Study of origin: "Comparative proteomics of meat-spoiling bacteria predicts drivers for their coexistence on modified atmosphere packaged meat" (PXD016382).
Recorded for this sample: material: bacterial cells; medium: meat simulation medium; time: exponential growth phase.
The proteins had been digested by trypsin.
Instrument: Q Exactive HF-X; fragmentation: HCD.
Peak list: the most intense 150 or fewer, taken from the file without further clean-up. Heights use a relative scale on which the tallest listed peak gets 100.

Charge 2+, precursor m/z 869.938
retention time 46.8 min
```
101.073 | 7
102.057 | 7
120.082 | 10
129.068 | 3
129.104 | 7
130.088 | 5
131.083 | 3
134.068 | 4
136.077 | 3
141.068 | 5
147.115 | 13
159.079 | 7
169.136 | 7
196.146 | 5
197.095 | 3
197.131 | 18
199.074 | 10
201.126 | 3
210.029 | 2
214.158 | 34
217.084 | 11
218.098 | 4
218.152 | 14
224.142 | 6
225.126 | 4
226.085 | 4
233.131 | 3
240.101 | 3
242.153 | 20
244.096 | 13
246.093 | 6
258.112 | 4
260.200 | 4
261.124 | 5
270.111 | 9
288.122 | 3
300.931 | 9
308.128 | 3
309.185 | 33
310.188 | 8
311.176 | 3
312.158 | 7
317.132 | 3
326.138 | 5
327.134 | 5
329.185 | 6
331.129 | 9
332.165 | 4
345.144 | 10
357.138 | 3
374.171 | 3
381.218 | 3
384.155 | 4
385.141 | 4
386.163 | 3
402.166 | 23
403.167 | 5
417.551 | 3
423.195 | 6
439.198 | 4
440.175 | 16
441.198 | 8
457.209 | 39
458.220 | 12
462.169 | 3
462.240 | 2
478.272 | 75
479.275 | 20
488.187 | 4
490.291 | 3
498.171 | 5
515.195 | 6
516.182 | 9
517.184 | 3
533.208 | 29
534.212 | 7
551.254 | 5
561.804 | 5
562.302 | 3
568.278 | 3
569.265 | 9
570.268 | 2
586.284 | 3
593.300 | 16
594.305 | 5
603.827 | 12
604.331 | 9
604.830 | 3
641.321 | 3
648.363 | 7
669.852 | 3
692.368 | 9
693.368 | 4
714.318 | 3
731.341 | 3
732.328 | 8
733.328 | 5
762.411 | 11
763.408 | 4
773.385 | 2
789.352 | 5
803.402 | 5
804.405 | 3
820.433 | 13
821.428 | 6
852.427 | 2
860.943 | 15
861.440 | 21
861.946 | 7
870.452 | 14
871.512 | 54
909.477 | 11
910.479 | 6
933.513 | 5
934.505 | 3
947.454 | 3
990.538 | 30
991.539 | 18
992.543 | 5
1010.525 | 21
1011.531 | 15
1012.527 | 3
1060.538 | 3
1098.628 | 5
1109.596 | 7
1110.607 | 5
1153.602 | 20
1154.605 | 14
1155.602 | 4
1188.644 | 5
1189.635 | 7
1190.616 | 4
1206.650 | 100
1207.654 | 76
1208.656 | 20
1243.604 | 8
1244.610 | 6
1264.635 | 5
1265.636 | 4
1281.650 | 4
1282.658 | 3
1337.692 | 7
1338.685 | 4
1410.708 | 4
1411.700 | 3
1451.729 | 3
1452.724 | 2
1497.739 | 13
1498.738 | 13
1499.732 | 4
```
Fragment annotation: 147.115 y1, 218.152 y2, 381.218 y3, 478.272 y4, 593.300 y5, 692.368 y6, 820.433 y7, 933.513 y8, 990.538 y9, 1153.602 y10, 1281.650 y11, 1410.708 y12, 1497.739 y13, 242.153 b2, 329.185 b3, 586.284 b5, 129.104 y1-H2O, 130.088 y1-NH3, 201.126 y2-NH3, 803.402 y7-NH3, 1264.635 y11-NH3, 224.142 b2-H2O, 225.126 b2-NH3, 311.176 b3-H2O, 312.158 b3-NH3, 441.198 b4-NH3, 568.278 b5-H2O, 569.265 b5-NH3, 731.341 b6-H2O, 732.328 b6-NH3, 789.352 b7-NH3, 1243.604 b11-H2O, 101.073 a1, 214.158 a2, 860.943 precursor-H2O 2+, 861.440 precursor-NH3 2+, 327.134 SEQ-H2O internal, 332.165 PYA internal, 345.144 SEQ internal, 462.240 QYGL internal, 102.057 imm E, 136.077 imm Y, 479.275 y4 isotope, 570.268 b5-NH3 isotope, 594.305 y5 isotope, 693.368 y6 isotope, 733.328 b6-NH3 isotope, 804.405 y7-NH3 isotope, 861.946 precursor-NH3 2+ isotope, 991.539 y9 isotope, 992.543 y9 2nd isotope, 1154.605 y10 isotope, 1155.602 y10 2nd isotope, 1244.610 b11-H2O isotope, 1265.636 y11-NH3 isotope, 1282.658 y11 isotope, 1411.700 y12 isotope, 1498.738 y13 isotope, 1499.732 y13 2nd isotope
Best match: QLSEQYGLQVDPYAK (0.90)
Chemical formula: C78H119N19O26
Monoisotopic mass: 1737.8574 Da
Explained intensity: 39%